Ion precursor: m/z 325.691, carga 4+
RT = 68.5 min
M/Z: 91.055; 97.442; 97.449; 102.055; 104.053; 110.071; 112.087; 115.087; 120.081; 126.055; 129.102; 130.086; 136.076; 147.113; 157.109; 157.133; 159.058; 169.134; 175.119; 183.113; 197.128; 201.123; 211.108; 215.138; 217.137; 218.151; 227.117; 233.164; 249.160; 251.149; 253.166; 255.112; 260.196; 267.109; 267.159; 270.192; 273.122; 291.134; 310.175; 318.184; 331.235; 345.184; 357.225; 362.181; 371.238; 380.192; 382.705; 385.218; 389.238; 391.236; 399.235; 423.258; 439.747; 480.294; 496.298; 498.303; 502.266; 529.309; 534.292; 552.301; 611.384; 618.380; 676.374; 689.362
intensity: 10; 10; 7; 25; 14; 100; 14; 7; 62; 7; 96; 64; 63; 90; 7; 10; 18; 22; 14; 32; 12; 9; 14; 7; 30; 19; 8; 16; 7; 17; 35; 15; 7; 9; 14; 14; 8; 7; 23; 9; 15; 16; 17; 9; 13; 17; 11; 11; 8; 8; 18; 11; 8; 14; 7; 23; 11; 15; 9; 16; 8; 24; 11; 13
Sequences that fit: {"LREVLHELYK": "99%"}
Theoretical neutral mass: 1298.7347 Da
Explained intensity: 58%
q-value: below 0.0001
Protein match: V-type proton ATPase subunit C 1 (Atp6v1c1, Q9Z1G3)
Taxon: Mus musculus
Order not fixed by the main ion series: L1-R2
Fragment ions: 110.07 immonium H; 129.10 y1-H2O; 147.11 y1; 130.09 y1-NH3; 136.08 immonium Y; 253.17 b2-NH3; 102.06 immonium E; 310.18 y2; 498.30 b4; 399.24 b3; 380.19 int LHE; 251.15 int LH; 552.30 y4; 345.18 y5++; 270.19 b2; 480.29 b4-H2O; 112.09 immonium R-NH3; 371.24 a3; 689.36 y5; 385.22 b9+++; 423.26 y3; 267.11 int HE; 534.29 y4-H2O; 362.18 int LHE-H2O; 611.38 b5

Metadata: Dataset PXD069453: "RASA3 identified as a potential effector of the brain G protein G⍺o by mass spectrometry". This one is from Mus musculus. Sample details: material: whole brain lysate immunoprecipitate; treatment: anti-Gαo IP, GDP; dose: 100 µM nucleotide; extract: gel plug in-gel tryptic digest. Protein cleavage by trypsin. Acquisition: HCD on Q Exactive Plus.